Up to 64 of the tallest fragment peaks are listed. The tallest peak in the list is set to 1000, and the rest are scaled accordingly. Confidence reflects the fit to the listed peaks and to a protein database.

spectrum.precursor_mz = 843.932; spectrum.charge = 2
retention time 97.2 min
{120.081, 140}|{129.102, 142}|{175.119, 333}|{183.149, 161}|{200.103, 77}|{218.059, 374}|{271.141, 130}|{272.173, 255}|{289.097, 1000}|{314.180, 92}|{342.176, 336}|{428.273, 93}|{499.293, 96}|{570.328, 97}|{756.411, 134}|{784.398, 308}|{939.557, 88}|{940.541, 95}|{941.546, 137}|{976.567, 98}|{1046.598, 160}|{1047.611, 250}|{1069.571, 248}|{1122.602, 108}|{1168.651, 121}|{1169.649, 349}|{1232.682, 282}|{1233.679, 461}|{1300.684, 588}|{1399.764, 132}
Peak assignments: 175.119: y1, 272.173: y2, 499.293: y5, 570.328: y6, 756.411: y7, 940.541: y9, 1069.571: y10, 1168.651: y11, 218.059: b2, 289.097: b3, 200.103: internal-AAG
Putative peptide: C(cam)GAVMVEALWAAGVPR, probable, 90%
Modified residues: carbamidomethylation on C1
Chemical formula: C74H119N21O20S2
Share of listed intensity explained: 41%
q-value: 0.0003
Observed mass: 1685.849 Da

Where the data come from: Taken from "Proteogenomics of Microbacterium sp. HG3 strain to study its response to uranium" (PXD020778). The sample originates from Microbacterium sp. The study examines the proteome of Microbacterium sp. HG3 exposed to 10 µM uranyl nitrate compared with unexposed control cultures. Samples were taken 30 min, 4 h and 24 h after exposure, and spectra were searched against a protein database derived from the strain's complete genome. Recorded for this sample: strain: HG3. The proteins were cleaved with trypsin. Instrument of acquisition: Q Exactive HF.